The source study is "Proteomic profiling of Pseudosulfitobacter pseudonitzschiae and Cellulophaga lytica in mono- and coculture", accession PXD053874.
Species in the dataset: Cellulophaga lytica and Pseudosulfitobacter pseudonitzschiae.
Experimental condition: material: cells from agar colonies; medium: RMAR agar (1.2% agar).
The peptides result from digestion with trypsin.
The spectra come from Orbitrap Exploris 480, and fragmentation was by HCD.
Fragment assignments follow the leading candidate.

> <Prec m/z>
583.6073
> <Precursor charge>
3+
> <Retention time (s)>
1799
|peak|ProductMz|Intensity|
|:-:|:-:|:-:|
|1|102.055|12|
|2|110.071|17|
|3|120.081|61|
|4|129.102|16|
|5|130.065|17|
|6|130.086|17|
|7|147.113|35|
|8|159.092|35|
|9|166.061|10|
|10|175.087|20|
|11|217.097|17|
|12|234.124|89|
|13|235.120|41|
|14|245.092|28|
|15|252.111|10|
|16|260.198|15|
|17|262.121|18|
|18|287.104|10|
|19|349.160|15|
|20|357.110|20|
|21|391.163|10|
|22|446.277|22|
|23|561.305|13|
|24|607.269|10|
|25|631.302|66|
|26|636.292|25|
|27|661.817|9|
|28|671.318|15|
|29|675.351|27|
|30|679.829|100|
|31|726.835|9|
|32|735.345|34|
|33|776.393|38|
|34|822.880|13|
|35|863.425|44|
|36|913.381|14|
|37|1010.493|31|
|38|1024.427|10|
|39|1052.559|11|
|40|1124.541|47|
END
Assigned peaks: y1 +K 147.113, y2 +I 260.198, y3 +W 446.277, y4 +D 561.305, y5 +N 675.351, y6 +T 776.393, y7 +S 863.425, y8 +F 1010.493, y9 +N 1124.541, y10++ +H 631.302, y11++ +P 679.829, b2 +NF 262.121, b3 +E 391.163, y1-H2O 129.102, y1-NH3 130.086, y11-NH3++ 671.318, y12-H2O++ 735.345, b2-NH3 245.092, b5-H2O 607.269, a2 234.124, PH internal 235.120, HN internal 252.111, PHN internal 349.160, imm. E 102.055, imm. H 110.071, imm. F 120.081, imm. W 159.092
Potential peptides:
1) NFEPHNFSTNDWIK, near certain
Calculated mass: 1747.7954 Da
Matched intensity: 82%
Bond coverage: 12 of 13
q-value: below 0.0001
Source protein: Arsenate reductase like protein (Celly_3059, F0RDD4)
Position in protein: 76-89
Observed mass: 1747.800 Da